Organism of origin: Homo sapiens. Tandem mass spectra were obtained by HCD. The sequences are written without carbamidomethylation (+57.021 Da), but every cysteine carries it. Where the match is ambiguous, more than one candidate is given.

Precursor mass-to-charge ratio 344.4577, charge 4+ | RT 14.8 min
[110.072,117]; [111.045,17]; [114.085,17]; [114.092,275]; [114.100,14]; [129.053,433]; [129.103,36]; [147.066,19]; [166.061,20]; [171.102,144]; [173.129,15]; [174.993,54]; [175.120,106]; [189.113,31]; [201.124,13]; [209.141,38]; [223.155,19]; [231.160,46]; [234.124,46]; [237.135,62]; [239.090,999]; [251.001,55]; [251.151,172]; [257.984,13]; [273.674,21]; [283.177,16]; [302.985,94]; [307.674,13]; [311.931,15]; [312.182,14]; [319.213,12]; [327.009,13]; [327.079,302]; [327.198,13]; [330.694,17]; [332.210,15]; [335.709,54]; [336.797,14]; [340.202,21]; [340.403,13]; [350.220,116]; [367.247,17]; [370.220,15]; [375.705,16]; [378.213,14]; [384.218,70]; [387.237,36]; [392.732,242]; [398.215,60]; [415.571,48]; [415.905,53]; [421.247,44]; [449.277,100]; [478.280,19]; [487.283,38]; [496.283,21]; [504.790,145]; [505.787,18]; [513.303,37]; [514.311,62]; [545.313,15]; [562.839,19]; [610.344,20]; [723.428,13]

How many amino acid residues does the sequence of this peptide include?
Residue count: 11.

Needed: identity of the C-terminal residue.
R (arginine).

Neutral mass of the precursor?
1373.802 Da, obtained as 4 × (m/z − 1.00728).

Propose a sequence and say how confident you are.
1) LHVQLNRPNKR 99%

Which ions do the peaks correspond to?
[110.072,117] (imm. H); [111.045,17] (none); [114.085,17] (none); [114.092,275] (none); [114.100,14] (none); [129.053,433] (none); [129.103,36] (none); [147.066,19] (none); [166.061,20] (none); [171.102,144] (none); [173.129,15] (none); [174.993,54] (none); [175.120,106] (y(1)); [189.113,31] (none); [201.124,13] (none); [209.141,38] (none); [223.155,19] (a(2)); [231.160,46] (none); [234.124,46] (none); [237.135,62] (none); [239.090,999] (none); [251.001,55] (none); [251.151,172] (b(2)); [257.984,13] (none); [273.674,21] (none); [283.177,16] (none); [302.985,94] (none); [307.674,13] (none); [311.931,15] (none); [312.182,14] (none); [319.213,12] (none); [327.009,13] (none); [327.079,302] (none); [327.198,13] (y(5)-17(2+)); [330.694,17] (none); [332.210,15] (b(3)-18); [335.709,54] (y(5)(2+)); [336.797,14] (none); [340.202,21] (precursor-17(4+)); [340.403,13] (none); [350.220,116] (b(3)); [367.247,17] (none); [370.220,15] (none); [375.705,16] (none); [378.213,14] (none); [384.218,70] (y(6)-17(2+)); [387.237,36] (none); [392.732,242] (y(6)(2+)); [398.215,60] (none); [415.571,48] (none); [415.905,53] (none); [421.247,44] (y(10)(3+)); [449.277,100] (y(7)(2+)); [478.280,19] (b(4)); [487.283,38] (none); [496.283,21] (none); [504.790,145] (y(8)-17(2+)); [505.787,18] (none); [513.303,37] (y(8)(2+)); [514.311,62] (y(4)); [545.313,15] (none); [562.839,19] (y(9)(2+)); [610.344,20] (none); [723.428,13] (none)

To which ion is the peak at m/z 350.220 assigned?
mz=350.220; ion=b(3); description=the first 3 residues (LHV), charge 1+

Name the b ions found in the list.
b2, b3 and b4.

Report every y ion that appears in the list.
y1, y4, y5, y6, y7, y8, y9 and y10.

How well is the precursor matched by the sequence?
Calculated m/z 344.4574 implies an error of +0.9 ppm.